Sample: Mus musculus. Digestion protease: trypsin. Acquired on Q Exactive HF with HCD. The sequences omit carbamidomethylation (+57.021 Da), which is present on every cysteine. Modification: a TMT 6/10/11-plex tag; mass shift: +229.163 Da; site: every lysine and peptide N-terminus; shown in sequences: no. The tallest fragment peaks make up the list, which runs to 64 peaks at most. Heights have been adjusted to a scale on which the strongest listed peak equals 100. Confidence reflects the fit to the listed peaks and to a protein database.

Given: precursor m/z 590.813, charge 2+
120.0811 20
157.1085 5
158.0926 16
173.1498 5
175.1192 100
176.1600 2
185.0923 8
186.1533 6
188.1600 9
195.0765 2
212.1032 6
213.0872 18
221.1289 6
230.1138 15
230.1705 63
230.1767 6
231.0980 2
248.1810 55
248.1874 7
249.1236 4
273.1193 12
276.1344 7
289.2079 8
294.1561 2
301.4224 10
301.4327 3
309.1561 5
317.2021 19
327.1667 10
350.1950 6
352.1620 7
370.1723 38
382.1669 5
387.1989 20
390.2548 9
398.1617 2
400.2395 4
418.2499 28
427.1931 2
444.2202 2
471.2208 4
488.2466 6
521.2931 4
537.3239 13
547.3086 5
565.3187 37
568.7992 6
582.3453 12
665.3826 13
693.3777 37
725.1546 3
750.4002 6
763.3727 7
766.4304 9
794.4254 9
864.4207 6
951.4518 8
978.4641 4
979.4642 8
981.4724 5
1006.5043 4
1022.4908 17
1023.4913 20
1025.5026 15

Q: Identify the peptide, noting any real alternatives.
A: STFQTPDR
Reliability: 99%

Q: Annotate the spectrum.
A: 175.1192 -> y1, 387.1989 -> y3, 488.2466 -> y4, 763.3727 -> y6, 864.4207 -> y7, 317.2021 -> b1, 418.2499 -> b2, 565.3187 -> b3, 693.3777 -> b4, 794.4254 -> b5, 1006.5043 -> b7, 157.1085 -> y1-H2O, 158.0926 -> y1-NH3, 273.1193 -> y2-NH3, 370.1723 -> y3-NH3, 471.2208 -> y4-NH3, 400.2395 -> b2-H2O, 547.3086 -> b3-H2O, 289.2079 -> a1, 390.2548 -> a2, 537.3239 -> a3, 665.3826 -> a4, 766.4304 -> a5, 185.0923 -> PD-CO internal, 212.1032 -> QT-H2O internal, 213.0872 -> PD internal, 221.1289 -> TF-CO internal, 230.1138 -> QT internal, 249.1236 -> TF internal, 276.1344 -> FQ internal, 309.1561 -> QTP-H2O internal, 327.1667 -> QTP internal, 120.0811 -> imm. F, 230.1705 -> tag ion

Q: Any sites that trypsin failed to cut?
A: None.

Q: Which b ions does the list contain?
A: b1, b2, b3, b4, b5 and b7.

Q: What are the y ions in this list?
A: y1, y3, y4, y6 and y7.

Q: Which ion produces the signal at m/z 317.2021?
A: The annotation at m/z 317.2021 is b1, which stands for the first residue (S), charge 1+.